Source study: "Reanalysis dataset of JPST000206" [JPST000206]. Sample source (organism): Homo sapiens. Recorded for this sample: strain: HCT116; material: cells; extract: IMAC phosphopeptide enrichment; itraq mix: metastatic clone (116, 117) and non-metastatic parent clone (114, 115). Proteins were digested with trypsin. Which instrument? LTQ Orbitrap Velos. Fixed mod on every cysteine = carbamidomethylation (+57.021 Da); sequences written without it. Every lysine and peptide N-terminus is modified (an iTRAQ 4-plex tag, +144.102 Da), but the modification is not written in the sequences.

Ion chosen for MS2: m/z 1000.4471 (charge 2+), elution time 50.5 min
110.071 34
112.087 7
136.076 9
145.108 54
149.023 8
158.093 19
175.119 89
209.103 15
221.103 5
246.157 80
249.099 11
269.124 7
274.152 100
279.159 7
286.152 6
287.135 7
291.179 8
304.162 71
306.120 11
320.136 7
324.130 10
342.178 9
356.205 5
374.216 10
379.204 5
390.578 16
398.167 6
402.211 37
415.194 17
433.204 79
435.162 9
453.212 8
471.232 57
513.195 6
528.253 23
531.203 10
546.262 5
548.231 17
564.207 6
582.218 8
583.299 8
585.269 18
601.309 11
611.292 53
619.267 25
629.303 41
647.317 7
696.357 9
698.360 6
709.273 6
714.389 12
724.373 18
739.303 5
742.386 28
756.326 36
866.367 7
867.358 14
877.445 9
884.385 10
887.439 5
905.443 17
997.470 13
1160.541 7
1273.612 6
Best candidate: EQSGT(+79.97)IYLQHADEER
Confidence: 95%
Alternatives: EQS(+79.97)GTIYLQHADEER (prob. 5%)
PTMs: phosphorylation on T5
Molecular formula: C78[13C]3H127N23[15N]O33P
Theoretical neutral mass: 1998.8806 Da
Bond coverage: 13 of 14
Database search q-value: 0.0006
Taxon: Homo sapiens
Assigned peaks (first sequence):
175.119	y(1)
304.162	y(2)
433.204	y(3)
548.231	y(4)
619.267	y(5)
756.326	y(6)
884.385	y(7)
997.470	y(8)
1160.541	y(9)
1273.612	y(10)
274.152	b(1)
402.211	b(2)
546.262	b(4)
158.093	y(1)-NH3
286.152	y(2)-H2O
287.135	y(2)-NH3
415.194	y(3)-H2O
531.203	y(4)-NH3
739.303	y(6)-NH3
866.367	y(7)-H2O
867.358	y(7)-NH3
471.232	b(3)-H2O
528.253	b(4)-H2O
629.303	b(5)-H3PO4
709.273	b(5)-H2O
742.386	b(6)-H3PO4
905.443	b(7)-H3PO4
246.157	a(1)
374.216	a(2)
209.103	int(HA)
324.130	int(HAD)
110.071	immonium H
112.087	immonium R-NH3
136.076	immonium Y
145.108	intact tag